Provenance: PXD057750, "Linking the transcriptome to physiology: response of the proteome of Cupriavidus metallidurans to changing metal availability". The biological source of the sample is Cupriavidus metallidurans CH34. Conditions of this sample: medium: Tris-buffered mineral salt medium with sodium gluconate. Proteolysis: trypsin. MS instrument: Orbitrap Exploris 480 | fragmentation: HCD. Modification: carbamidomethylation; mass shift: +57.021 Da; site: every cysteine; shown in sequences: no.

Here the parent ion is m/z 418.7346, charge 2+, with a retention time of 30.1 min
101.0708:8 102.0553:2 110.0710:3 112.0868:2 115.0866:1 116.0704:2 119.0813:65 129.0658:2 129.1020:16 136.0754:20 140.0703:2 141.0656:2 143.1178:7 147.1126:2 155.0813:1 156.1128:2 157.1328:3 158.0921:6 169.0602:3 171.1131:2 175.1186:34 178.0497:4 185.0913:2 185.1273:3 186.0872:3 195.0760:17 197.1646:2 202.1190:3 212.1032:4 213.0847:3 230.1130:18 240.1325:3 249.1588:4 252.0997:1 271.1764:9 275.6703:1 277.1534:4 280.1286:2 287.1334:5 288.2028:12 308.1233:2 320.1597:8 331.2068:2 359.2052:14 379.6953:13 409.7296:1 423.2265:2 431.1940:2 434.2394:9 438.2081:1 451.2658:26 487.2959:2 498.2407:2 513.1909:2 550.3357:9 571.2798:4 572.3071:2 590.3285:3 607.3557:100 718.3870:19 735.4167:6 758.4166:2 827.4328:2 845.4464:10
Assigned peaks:
  607.3557 y5
  175.1186 y1
  451.2658 y3
  136.0754 immonium Y
  718.3870 y6-NH3
  230.1130 b2
  288.2028 y2
  434.2394 y3-NH3
  271.1764 y2-NH3
  550.3357 y4
  320.1597 internal GVY
  101.0708 immonium Q
  158.0921 y1-NH3
  735.4167 y6
  287.1334 b3
  212.1032 b2-H2O
  249.1588 internal YL-CO
  277.1534 internal YL
  202.1190 a2
  590.3285 y5-NH3
  186.0872 internal QG
  213.0847 b2-NH3
  112.0868 immonium R-NH3
  409.7296 precursor-H2O 2+
  275.6703 y4 2+
Best candidate: TQGVYLR
Confidence: firm, 99%
Bonds covered: 6 of 6
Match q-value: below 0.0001
Neutral mass: 835.455 Da